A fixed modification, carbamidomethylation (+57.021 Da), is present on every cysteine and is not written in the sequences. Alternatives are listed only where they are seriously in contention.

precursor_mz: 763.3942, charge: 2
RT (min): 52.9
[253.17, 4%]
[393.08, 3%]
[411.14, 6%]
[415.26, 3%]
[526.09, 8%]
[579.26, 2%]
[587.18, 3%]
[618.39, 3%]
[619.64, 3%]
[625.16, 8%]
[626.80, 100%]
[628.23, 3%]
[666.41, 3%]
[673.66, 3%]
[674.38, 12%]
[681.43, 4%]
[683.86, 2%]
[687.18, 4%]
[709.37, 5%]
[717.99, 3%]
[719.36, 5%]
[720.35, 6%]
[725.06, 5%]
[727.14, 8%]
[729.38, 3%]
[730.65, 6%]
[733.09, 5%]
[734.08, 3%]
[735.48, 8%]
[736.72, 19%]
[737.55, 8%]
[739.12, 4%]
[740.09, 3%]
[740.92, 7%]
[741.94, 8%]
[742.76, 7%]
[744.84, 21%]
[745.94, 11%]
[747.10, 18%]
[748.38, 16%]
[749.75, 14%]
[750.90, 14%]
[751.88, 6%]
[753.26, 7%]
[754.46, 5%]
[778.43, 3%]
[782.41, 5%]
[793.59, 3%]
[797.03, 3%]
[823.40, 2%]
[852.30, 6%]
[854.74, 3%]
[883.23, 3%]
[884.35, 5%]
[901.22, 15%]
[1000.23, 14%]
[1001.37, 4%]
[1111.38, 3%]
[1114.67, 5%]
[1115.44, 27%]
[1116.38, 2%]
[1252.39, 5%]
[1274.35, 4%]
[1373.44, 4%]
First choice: SWHDVQVSTAYVK(+6)
Chance of being right: 99%
Other candidates: -
Chemical formula: C63[13C]6H102N18O21; Calculated monoisotopic mass: 1524.7668 Da; Mass error: +4.6 ppm; Intensity explained: 42%; Organism: Mus musculus
Fragment matches:
b3-H2O	393.08
b3	411.14
y3	415.26
b4	526.09
y5	587.18
b5	625.16
y11++	626.80
y6	674.38
b6	753.26
b7	852.30
y8-NH3	884.35
y8	901.22
b10	1111.38
y10	1115.44
y10 13C	1116.38
b11	1274.35
b12	1373.44

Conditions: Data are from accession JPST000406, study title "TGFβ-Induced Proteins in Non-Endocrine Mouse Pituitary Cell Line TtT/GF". Sample origin: Mus musculus. Conditions of this sample: strain: TtT/GF; material: cultured cells; silac mix: vehicle (light) and SB431542 TGFβ receptor I inhibitor (heavy); fraction: fraction 14. Peptides were generated by digestion with trypsin. Recorded on LTQ Orbitrap. Fragment m/z values are accurate only to about 0.5.